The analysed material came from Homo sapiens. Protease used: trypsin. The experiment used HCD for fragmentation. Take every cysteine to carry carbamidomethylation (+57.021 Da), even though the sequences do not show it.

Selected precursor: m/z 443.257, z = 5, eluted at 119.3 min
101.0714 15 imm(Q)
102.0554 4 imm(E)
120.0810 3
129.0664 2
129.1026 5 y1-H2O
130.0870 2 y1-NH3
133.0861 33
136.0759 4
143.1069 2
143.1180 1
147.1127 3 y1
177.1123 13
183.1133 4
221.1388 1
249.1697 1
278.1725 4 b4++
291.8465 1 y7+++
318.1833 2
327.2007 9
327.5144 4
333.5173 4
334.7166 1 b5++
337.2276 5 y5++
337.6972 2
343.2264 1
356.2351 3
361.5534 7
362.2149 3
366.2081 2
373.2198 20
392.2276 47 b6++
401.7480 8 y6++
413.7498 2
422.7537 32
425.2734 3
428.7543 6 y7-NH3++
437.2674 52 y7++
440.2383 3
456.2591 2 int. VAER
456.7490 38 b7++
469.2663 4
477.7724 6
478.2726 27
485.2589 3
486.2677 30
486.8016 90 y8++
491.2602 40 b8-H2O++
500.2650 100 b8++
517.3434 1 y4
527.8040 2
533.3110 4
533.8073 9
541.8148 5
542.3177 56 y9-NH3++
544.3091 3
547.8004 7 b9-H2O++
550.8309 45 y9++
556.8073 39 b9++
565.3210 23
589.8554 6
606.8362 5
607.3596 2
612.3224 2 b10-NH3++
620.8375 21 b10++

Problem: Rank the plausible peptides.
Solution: LRRELDESLQVAERLTRK
Estimated probability: 0.99
Other contenders: none in contention

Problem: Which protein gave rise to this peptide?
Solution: Clusterin (CLU, P10909), residues 323 to 340.

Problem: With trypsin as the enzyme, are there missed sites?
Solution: Missed cleavages: 4; C-terminal to R2, R3, R14 and R17.

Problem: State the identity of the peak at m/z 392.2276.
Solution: The identity of the m/z 392.2276 peak is b6++: the first 6 residues (LRRELD), charge 2+.